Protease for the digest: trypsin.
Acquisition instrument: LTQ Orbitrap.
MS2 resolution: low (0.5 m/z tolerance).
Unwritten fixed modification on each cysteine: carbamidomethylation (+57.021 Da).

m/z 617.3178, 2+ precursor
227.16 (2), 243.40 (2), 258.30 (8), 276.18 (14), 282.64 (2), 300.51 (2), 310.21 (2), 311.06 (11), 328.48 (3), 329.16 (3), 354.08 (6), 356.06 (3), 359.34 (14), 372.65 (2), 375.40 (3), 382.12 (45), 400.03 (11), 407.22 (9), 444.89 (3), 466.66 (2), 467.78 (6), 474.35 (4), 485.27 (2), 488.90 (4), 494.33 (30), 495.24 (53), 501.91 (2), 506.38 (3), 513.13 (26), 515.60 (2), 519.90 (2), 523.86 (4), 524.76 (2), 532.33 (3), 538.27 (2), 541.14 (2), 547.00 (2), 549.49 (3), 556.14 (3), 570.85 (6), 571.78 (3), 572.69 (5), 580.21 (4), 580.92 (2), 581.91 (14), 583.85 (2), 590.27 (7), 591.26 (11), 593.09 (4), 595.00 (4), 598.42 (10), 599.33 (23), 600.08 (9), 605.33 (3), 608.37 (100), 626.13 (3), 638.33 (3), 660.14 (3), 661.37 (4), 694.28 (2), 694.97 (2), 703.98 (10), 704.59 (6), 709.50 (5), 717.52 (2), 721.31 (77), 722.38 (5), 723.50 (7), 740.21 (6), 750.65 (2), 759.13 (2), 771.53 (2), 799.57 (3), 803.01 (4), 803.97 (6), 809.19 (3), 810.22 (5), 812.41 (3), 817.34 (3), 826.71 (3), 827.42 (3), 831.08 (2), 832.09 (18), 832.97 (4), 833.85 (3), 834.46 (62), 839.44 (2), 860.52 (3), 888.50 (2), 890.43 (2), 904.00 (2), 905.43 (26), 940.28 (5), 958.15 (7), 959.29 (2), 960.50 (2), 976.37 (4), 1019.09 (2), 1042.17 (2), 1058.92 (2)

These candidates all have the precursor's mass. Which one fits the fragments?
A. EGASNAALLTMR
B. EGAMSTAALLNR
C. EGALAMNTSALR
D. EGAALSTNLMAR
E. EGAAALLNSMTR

(E)
Matching b and y ions: 9 for A, 7 for B, 7 for C, 6 for D and 18 for E.

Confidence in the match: 0.99
Annotated peaks: b3 or y2-H2O at 258.30; y2 at 276.18; b4-H2O at 311.06; b4 at 329.16; b5-H2O at 382.12; b5 at 400.03; y3 at 407.22; y4 at 494.33; b6-H2O at 495.24; b6 at 513.13; y5-H2O at 590.27; y5-NH3 at 591.26; a7 at 598.42; y6 at 721.31; b9 at 827.42; y7 at 834.46; y8 at 905.43